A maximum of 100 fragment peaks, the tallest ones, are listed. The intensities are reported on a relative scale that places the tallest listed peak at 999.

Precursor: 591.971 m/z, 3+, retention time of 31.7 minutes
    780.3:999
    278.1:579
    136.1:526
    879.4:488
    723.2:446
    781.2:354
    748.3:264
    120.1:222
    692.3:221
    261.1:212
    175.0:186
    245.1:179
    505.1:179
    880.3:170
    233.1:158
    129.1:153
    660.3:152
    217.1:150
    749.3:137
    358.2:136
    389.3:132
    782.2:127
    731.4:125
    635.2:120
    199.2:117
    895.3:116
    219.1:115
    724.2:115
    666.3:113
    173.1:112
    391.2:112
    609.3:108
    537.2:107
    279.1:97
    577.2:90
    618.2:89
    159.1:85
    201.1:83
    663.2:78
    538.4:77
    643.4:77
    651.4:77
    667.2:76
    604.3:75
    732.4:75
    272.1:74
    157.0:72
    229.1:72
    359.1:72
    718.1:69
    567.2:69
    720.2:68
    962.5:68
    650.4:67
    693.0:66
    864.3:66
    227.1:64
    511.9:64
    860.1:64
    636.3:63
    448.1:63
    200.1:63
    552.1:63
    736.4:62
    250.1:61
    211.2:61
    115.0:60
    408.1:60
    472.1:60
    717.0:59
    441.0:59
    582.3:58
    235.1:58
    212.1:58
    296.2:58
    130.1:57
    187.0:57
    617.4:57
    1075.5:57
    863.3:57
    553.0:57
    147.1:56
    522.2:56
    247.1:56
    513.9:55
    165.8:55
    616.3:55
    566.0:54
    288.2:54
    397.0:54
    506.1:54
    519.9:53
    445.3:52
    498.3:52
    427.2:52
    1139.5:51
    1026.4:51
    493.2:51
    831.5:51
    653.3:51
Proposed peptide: YNLPFLM[+15.9949]VGGGGYTIR (0.99)
Modifications: oxidation on M7 | Molecular formula: C82H124N20O22S | Calculated mass: 1772.8920 Da | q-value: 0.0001
Interpreted peaks:
  175.0 y1 +R
  288.2 y2 +I
  389.3 y3 +T
  609.3 y5 +GY
  666.3 y6 +G
  723.2 y7 +G
  780.3 y8 +G
  879.4 y9 +V
  1026.4 y10 +M[+15.9949]
  1139.5 y11 +L
  692.3 y13++ +PF
  278.1 b2 +YN
  635.2 b5 +LPF
  748.3 b6 +L
  895.3 b7 +M[+15.9949]
  157.0 y1-H2O
  261.1 b2-NH3
  618.2 b5-NH3
  731.4 b6-NH3
  250.1 a2
  391.2 b3 or y8++
  120.1 Imm-F
  136.1 Imm-Y
  636.3 b5 isotope
  724.2 y7 isotope
  732.4 b6-NH3 isotope
  749.3 b6 isotope
  781.2 y8 isotope
  880.3 y9 isotope

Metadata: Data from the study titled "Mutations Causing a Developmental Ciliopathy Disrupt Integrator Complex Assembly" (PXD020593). Organisms in this study: Drosophila melanogaster and Homo sapiens. Sample details: strain: S2. Digestion enzyme: trypsin. Instrument: Orbitrap Fusion. Fragments were measured at unit resolution, so match them within 0.5 m/z.